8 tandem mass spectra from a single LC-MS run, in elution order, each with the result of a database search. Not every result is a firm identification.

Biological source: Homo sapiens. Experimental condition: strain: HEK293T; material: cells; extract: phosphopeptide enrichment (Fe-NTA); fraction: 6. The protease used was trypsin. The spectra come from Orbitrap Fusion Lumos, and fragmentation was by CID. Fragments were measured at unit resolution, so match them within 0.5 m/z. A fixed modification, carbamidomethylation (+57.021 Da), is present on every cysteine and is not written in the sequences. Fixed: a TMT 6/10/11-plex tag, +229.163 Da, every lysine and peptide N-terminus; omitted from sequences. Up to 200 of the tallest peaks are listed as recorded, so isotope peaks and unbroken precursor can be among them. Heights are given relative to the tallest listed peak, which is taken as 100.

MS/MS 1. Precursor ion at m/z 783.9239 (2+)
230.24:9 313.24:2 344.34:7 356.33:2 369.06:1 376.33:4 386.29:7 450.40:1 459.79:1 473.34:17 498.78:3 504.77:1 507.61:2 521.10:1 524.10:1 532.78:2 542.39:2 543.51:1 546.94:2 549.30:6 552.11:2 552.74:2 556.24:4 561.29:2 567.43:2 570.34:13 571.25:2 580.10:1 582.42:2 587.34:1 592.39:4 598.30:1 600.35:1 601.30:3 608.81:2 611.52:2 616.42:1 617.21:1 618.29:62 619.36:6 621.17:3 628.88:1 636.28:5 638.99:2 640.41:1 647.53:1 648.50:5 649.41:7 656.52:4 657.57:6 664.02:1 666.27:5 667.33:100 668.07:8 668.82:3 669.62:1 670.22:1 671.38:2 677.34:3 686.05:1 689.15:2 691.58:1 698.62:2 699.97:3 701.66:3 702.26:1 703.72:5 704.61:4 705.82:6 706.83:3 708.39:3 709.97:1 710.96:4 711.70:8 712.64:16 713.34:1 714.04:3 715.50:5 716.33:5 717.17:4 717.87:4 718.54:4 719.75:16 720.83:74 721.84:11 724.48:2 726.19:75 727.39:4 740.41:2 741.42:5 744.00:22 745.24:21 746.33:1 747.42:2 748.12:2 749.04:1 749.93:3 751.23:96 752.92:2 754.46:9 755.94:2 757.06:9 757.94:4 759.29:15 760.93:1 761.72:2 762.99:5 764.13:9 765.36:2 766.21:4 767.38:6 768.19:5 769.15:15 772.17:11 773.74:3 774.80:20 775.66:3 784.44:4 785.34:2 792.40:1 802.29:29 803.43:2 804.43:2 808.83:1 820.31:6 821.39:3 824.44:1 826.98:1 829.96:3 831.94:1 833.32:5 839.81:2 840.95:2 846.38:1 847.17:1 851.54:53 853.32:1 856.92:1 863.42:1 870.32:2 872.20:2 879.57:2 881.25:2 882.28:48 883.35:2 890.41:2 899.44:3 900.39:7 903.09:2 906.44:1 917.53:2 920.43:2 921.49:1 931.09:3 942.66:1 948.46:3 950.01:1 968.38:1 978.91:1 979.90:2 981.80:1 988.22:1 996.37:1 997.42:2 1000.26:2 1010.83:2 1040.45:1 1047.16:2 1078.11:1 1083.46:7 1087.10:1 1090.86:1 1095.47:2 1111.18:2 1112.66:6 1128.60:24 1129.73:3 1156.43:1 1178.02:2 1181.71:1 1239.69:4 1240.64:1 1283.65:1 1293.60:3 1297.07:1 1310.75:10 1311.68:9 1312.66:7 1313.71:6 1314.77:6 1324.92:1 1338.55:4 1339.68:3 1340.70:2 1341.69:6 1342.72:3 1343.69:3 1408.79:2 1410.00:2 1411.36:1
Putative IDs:
#1 RYS[Phospho]PSPPPK 85%
#2 RYSPS[Phospho]PPPK 15%
Matched peaks, assuming the first: y1 (376.33); b1 (386.29); y2 (473.34); b2 (549.30); y3 (570.34); y3 13C (571.25); b3-H3PO4 (618.29); b3-H3PO4 13C (619.36); y4 (667.33); b4-H3PO4 (715.50); b3 (716.33); y5 (754.46); parent-H2O^2 (774.80); b5-H3PO4 (802.29); b5-H3PO4 13C (803.43); y6 (851.54); b6-H3PO4 (899.44); b5 (900.39)

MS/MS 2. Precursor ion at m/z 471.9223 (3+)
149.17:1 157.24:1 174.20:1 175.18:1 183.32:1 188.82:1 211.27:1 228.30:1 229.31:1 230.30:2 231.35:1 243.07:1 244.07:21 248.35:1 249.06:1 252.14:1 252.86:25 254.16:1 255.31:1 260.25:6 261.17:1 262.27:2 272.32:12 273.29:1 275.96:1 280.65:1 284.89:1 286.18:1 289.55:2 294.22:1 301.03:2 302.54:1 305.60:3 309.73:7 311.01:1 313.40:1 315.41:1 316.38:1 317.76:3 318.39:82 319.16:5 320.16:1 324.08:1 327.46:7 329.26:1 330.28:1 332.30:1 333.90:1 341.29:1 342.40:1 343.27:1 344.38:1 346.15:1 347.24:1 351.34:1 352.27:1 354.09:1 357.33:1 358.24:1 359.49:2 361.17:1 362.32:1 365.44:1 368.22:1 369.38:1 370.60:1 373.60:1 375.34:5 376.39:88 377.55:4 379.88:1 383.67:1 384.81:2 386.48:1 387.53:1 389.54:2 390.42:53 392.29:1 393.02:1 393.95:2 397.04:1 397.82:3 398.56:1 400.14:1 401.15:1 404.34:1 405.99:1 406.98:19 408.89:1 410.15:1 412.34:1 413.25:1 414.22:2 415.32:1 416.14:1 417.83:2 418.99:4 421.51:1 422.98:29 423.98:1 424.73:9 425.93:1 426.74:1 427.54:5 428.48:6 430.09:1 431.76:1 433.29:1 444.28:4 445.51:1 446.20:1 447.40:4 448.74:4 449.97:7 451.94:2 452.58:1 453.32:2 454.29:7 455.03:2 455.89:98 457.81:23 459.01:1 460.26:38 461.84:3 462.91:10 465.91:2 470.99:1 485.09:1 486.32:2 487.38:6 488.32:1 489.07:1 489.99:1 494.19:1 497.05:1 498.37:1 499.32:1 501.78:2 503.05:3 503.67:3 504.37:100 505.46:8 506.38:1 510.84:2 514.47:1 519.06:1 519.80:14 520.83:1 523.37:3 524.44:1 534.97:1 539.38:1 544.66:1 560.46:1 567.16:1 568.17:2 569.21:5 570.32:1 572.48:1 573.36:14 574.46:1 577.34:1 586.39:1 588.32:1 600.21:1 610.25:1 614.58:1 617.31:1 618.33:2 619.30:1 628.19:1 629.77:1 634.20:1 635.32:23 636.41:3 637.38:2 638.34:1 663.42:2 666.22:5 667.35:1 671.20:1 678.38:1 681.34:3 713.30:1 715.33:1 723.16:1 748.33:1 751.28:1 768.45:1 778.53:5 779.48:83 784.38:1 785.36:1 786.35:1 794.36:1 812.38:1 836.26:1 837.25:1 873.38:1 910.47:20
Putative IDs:
#1 GTT[Phospho]PLMQK 65%
#2 GT[Phospho]TPLMQK 30%
Matched peaks, assuming the first: y2^2 (252.86); y3^2 (318.39); y1 (376.39); y1 13C (377.55); b5^2 (390.42); b6-H3PO4^2 (406.98); b6^2 (455.89); y2-H2O (486.32); y2-NH3 (487.38); y2-NH3 13C (488.32); y2 (504.37); y2 13C (505.46); b7^2 (519.80); b3 (569.21); b3 13C (570.32); y3 (635.32); y3 13C (636.41); b4 (666.22); b4 13C (667.35); b5 (779.48); b6 (910.47)

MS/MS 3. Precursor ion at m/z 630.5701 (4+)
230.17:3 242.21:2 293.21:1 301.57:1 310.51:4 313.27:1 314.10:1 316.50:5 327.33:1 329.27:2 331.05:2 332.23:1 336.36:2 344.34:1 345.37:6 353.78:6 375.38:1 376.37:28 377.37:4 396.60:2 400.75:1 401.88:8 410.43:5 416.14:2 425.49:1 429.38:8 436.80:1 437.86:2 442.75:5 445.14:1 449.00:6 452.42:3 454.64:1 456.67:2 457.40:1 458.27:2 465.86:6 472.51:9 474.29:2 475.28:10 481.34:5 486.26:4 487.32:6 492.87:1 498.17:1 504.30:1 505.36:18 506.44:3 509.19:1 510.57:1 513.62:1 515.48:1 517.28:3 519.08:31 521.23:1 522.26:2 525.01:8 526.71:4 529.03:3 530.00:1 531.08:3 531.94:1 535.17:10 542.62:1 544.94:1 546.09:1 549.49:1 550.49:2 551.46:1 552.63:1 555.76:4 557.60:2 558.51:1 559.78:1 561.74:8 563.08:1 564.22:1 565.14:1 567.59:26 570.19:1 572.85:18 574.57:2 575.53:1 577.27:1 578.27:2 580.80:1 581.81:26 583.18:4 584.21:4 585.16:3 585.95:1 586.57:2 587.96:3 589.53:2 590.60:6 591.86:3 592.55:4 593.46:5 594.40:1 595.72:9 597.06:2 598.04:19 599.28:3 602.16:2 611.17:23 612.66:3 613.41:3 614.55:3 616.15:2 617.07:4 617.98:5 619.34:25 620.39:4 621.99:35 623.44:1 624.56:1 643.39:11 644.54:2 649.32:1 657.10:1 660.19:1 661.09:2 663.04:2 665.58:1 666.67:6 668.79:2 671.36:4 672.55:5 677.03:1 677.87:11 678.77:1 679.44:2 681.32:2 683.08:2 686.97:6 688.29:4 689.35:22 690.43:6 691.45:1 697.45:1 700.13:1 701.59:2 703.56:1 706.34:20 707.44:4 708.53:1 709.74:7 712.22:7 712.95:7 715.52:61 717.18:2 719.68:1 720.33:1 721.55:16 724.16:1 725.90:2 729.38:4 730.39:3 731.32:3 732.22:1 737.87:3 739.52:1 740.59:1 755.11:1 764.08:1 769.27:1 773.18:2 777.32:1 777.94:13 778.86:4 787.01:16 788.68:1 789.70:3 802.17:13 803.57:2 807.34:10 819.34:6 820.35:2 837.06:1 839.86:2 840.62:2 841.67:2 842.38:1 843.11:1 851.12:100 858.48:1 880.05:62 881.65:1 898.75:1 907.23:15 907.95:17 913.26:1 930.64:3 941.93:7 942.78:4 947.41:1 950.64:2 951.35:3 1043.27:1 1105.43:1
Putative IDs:
#1 DGDKS[Phospho]PM[Oxidation]SSLQISNEK 80%
#2 DGDKSPM[Oxidation]S[Phospho]SLQISNEK 10%
#3 DGDKSPM[Oxidation]SS[Phospho]LQISNEK 5%
Matched peaks, assuming the first: y1 (376.37); y1 13C (377.37); b5-H3PO4^2 (472.51); y2 (505.36); y2 13C (506.44); b3 (517.28); y3 (619.34); y3 13C (620.39); b7^2 (643.39); b8-H2O^2 (677.87); b9-H3PO4^2 (681.32); y4-NH3 (689.35); y4-NH3 13C (690.43); y4 (706.34); y4 13C (707.44); b9-H2O^2 (721.55); b10-H3PO4^2 (737.87); b10-H2O^2 (777.94); b10^2 (787.01); b11-H3PO4^2 (802.17); b11^2 (851.12)

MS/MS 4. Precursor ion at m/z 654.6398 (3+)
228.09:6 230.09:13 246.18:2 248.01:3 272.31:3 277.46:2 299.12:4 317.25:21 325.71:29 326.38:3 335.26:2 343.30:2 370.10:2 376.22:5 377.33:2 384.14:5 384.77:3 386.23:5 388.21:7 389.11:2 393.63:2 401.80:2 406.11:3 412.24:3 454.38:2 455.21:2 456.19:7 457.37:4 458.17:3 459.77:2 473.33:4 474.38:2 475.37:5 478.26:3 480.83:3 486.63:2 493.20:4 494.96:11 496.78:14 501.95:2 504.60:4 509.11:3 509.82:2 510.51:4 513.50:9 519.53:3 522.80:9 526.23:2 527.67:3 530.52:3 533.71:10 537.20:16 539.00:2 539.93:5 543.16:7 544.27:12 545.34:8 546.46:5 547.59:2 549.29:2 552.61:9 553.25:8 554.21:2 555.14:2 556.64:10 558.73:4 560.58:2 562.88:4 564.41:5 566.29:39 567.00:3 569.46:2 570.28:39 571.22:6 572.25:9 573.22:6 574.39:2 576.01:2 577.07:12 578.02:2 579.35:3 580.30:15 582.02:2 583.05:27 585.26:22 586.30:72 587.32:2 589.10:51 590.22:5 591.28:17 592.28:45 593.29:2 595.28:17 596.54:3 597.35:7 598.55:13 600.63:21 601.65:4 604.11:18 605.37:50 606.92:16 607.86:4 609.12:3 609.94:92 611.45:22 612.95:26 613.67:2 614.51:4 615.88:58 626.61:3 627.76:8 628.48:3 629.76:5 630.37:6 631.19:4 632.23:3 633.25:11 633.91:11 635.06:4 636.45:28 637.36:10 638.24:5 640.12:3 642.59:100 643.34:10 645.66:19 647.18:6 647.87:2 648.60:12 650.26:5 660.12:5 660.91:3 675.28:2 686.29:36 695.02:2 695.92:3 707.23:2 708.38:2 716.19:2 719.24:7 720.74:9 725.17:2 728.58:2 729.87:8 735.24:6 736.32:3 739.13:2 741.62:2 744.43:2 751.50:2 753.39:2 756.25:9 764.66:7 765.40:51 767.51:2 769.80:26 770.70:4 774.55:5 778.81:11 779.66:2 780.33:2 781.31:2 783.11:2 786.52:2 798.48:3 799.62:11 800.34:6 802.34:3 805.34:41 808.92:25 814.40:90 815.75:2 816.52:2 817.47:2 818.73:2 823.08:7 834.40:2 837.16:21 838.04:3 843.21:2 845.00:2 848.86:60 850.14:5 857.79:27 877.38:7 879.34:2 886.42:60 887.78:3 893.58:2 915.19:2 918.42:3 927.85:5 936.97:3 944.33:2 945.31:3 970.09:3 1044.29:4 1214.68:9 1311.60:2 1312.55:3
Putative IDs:
#1 RPHFPQFS[Phospho]YSASGTA 80%
#2 RPHFPQFSYS[Phospho]ASGTA 20%
Matched peaks, assuming the first: y3-H2O (230.09); y4 (335.26); b1 (386.23); y5 (406.11); y6 (493.20); b6^2 (496.78); b7^2 (570.28); a3 (592.28); b9-H3PO4^2 (686.29); b10-H3PO4^2 (729.87); b11-H3PO4^2 (765.40); b10^2 (778.81); b12-H3PO4^2 (808.92); b11^2 (814.40); b12-H2O^2 (848.86); b12^2 (857.79); b13^2 (886.42)

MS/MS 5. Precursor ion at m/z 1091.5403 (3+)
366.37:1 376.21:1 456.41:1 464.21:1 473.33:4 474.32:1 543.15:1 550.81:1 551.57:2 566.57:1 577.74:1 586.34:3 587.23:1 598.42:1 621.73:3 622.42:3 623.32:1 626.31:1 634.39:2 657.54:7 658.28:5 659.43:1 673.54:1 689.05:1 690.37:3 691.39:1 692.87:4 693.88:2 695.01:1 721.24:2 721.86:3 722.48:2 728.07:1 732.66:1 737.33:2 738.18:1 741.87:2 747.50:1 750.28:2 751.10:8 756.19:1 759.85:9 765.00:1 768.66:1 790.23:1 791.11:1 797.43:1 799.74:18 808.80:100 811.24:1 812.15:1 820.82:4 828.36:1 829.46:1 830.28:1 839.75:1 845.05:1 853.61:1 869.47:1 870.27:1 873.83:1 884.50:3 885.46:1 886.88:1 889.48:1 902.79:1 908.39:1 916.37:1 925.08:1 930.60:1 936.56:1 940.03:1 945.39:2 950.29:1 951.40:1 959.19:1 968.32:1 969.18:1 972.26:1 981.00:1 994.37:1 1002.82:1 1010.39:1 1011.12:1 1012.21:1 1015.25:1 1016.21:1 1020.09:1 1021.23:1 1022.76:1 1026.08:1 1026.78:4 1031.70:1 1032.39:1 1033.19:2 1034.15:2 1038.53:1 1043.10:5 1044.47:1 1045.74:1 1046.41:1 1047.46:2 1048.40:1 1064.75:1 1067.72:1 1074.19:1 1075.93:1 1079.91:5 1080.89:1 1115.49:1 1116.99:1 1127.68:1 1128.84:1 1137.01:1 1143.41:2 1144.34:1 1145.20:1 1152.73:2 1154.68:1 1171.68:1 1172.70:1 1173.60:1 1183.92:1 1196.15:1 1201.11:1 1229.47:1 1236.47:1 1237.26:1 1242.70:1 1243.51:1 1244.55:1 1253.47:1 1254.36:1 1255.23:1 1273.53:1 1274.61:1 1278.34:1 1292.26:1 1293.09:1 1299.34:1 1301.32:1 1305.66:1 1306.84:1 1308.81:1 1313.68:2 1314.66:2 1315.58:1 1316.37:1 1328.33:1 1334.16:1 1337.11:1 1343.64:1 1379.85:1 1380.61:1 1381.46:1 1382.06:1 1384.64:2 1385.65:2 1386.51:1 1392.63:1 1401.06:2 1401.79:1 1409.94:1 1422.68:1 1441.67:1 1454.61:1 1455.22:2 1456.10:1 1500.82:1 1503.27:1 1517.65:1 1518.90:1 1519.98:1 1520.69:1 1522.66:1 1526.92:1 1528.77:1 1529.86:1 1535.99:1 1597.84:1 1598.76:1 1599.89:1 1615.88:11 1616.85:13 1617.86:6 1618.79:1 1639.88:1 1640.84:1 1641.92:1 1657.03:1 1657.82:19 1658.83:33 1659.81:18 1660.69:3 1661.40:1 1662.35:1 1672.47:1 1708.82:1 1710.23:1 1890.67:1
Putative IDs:
#1 LLSM[Oxidation]PGAQGAAAAGSEPPPATTS[Phospho]PEGQPK 85%
#2 LLSM[Oxidation]PGAQGAAAAGSEPPPATT[Phospho]SPEGQPK 10%
Matched peaks, assuming the first: y2 (473.33); y2 13C (474.32); b10^2 (586.34); y4 (658.28); y4 13C (659.43); b4 (690.37); b4 13C (691.39); b13^2 (692.87); b14^2 (721.86); y12^2 or y13-H3PO4^2 (759.85); y13^2 (808.80); y6 (884.50); y6 13C (885.46); y13 (1615.88); y13 13C (1616.85); b16 (1657.82)

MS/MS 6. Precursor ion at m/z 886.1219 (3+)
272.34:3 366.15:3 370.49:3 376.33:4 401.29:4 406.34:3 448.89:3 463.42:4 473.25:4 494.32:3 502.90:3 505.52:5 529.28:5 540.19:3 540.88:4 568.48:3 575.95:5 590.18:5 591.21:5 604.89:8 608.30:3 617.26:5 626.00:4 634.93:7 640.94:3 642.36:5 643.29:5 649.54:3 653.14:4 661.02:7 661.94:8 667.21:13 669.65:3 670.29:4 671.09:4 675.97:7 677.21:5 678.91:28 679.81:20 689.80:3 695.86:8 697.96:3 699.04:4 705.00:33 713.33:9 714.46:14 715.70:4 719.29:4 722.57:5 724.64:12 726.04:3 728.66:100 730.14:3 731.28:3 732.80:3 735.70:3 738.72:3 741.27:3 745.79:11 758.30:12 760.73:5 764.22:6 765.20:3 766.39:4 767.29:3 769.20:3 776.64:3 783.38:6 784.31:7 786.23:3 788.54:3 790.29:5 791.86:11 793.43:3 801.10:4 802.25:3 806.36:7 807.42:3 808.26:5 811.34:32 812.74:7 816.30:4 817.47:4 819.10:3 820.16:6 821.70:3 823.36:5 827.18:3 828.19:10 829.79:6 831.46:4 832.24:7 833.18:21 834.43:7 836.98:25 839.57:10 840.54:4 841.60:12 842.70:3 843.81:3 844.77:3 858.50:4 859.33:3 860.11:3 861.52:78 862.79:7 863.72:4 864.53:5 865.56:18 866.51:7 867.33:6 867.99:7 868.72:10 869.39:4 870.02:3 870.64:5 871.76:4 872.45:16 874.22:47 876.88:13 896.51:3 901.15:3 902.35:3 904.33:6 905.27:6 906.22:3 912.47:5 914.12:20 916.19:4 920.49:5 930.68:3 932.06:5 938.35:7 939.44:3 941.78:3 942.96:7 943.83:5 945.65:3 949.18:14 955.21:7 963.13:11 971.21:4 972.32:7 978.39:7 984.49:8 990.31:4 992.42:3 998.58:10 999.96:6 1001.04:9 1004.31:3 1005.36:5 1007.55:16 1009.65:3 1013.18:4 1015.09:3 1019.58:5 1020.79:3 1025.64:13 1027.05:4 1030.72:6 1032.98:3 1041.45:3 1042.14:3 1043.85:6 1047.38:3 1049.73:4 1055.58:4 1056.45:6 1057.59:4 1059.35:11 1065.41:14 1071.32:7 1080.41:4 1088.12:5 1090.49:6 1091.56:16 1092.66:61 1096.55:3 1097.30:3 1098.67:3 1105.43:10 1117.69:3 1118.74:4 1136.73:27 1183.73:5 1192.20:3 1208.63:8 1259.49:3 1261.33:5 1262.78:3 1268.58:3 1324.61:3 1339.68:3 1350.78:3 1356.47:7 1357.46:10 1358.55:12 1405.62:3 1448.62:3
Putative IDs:
#1 DFVAPHLAQPTGSQS[Phospho]PPPGSK 95%
Matched peaks: y1 (376.33); b9^2 (604.89); y5 (714.46); y6 (811.34); b15-H3PO4^2 (874.22); b6 (896.51); y17-H3PO4^2 or y16^2 (949.18); b16-H2O^2 (963.13); y7 (978.39); y18-H3PO4^2 (984.49); b7 (1009.65); b9 (1208.63); y12 (1448.62)

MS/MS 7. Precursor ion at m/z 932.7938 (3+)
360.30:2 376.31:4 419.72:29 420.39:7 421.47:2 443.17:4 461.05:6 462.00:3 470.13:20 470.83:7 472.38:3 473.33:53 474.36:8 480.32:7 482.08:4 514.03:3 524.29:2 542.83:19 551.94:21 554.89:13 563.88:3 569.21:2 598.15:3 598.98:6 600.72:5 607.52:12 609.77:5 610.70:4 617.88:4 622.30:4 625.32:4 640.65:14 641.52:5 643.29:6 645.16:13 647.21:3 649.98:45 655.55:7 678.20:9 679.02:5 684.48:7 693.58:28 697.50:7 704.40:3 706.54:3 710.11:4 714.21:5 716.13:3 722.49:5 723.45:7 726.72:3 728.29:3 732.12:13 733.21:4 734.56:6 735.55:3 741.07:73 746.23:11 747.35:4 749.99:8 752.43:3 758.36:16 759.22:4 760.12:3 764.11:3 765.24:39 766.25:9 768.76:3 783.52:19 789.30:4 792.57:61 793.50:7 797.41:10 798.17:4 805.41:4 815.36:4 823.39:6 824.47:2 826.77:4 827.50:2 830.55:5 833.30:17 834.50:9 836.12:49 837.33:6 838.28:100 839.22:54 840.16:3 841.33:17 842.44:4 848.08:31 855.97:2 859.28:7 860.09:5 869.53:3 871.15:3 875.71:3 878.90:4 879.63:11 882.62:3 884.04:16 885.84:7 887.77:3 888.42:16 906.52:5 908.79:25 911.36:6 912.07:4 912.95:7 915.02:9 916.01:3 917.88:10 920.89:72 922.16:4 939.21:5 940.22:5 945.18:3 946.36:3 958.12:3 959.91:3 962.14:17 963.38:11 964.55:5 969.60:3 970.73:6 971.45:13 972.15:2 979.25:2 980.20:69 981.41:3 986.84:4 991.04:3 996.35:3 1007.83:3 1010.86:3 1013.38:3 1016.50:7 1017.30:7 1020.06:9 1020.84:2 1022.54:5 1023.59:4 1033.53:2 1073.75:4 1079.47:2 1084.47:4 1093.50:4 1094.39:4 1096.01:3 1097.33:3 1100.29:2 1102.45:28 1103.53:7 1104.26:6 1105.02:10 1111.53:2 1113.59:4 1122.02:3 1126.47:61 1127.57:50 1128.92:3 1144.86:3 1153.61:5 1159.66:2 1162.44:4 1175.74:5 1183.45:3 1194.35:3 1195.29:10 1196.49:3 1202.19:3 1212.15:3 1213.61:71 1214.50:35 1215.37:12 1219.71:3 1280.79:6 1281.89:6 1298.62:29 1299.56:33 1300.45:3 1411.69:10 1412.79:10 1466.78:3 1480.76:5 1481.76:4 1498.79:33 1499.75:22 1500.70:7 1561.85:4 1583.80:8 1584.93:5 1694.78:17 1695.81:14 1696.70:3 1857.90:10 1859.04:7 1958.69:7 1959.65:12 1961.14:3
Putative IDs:
#1 YSPTSPTYSPTSPVYTPTS[Phospho]PK 95%
Matched peaks: y1 (376.31); y5^2 (419.72); y6^2 (470.13); y2 (473.33); y2 13C (474.36); b2 (480.32); y7^2 (551.94); b9^2 (607.52); y4-H3PO4 (643.29); y9^2 (649.98); b4 (678.20); b4 13C (679.02); y10^2 (693.58); y4 or b12-H2O^2 (741.07); b5 (765.24); b5 13C (766.25); y12-H2O^2 (783.52); y12^2 (792.57); y13^2 (836.12); y5 (838.28); y5 13C (839.22); y6-H3PO4 (841.33); y6-H3PO4 13C (842.44); b14^2 (848.08); y14^2 (917.88); b16^2 (980.20); y7 (1102.45); b8 (1126.47); b8 13C (1127.57); b9 (1213.61); b9 13C (1214.50); y9 (1298.62); b11 (1411.69); b11 13C (1412.79); b12 (1498.79); b12 13C (1499.75); y12 (1583.80); y12 13C (1584.93); b14 (1694.78); b14 13C (1695.81); b15 (1857.90); b15 13C (1859.04)

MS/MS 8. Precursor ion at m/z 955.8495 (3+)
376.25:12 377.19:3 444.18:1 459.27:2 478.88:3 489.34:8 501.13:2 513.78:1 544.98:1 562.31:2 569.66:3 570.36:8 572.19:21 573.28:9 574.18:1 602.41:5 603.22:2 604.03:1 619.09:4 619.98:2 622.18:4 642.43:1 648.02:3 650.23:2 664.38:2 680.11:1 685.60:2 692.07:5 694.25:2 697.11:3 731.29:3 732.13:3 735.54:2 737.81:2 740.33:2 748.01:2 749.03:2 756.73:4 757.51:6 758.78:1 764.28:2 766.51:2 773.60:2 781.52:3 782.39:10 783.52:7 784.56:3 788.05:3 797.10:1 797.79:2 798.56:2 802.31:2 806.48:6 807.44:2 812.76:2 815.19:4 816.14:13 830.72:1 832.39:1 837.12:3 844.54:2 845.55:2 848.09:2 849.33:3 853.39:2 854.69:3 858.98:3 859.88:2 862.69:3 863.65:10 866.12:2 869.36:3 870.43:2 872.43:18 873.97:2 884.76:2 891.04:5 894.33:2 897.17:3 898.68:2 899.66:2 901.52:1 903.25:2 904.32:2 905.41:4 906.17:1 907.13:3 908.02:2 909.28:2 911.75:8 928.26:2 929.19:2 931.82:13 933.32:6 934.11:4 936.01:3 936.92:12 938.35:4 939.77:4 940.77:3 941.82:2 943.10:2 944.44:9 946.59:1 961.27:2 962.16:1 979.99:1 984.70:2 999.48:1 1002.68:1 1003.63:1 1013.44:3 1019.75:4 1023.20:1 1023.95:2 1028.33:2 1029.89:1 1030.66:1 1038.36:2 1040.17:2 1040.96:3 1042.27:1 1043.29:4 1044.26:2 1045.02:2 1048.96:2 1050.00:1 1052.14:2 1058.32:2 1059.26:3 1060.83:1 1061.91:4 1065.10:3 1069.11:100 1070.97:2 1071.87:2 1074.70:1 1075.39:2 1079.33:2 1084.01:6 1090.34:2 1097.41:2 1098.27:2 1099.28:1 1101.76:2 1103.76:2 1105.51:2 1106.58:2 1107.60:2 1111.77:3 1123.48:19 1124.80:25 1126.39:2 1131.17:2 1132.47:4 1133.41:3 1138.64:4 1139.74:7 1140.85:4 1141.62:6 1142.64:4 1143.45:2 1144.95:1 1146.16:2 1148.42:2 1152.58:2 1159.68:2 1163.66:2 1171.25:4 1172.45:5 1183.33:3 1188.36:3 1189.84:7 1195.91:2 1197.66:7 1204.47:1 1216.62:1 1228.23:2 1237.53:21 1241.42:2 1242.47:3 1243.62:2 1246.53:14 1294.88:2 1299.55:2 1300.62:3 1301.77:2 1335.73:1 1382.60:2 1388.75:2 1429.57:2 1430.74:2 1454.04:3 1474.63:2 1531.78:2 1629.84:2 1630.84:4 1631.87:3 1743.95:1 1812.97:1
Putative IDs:
#1 QTLPISGSQTGSSGVIS[Phospho]PQELLK 85%
#2 QTLPISGSQTGSS[Phospho]GVISPQELLK 10%
Matched peaks, assuming the first: y1 (376.25); y1 13C (377.19); y2 (489.34); b3 (572.19); b3 13C (573.28); y3 (602.41); y3 13C (603.22); y11^2 (740.33); b5 (782.39); b6 (869.36); b6 13C (870.43); b16^2 (872.43); b8 (1013.44); y7 (1123.48); b9 (1141.62); b9 13C (1142.64); y9-H3PO4 (1237.53); b10 (1242.47); b10 13C (1243.62)